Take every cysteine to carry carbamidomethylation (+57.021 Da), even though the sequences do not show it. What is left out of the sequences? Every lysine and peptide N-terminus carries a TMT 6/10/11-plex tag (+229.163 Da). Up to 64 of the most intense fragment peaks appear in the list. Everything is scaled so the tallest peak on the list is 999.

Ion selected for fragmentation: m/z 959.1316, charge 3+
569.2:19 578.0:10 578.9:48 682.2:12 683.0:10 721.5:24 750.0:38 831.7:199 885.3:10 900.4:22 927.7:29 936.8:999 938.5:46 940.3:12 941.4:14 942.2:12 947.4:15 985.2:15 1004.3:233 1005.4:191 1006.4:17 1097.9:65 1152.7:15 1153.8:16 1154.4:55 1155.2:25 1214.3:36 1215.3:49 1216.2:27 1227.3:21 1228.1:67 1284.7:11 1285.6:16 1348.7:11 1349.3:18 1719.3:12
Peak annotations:
578.9: b8^2
721.5: b11^2
750.0: b12^2
831.7: b13^2
936.8: b15^2
938.5: y16^2
1004.3: y8
1097.9: b18^2
1154.4: b19^2
1214.3: y10
1228.1: b20^2
Peptide candidates: {"ENVPEDSRPSTGYPLPPQIFNEC": "99%"}
Formula: C123[13C]4H192N31[15N]O42S | Species: Mus musculus | Precursor neutral mass: 2874.373 Da

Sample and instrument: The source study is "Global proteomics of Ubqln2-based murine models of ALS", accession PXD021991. Organisms in this study: Homo sapiens and Mus musculus. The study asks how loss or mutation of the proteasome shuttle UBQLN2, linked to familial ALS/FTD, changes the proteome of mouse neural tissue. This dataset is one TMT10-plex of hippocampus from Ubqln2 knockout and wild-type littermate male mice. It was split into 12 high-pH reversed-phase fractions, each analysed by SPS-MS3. Recorded for this sample: material: hippocampus; tmt channels: Ubqln2 knockout and wild type littermates mixed; method: TMT10-plex SPS-MS3, Orbitrap Fusion; fraction: 10. Peptides were produced with trypsin as the protease. The fragments were produced by CID. Low-resolution MS/MS; allow 0.5 m/z on fragment masses.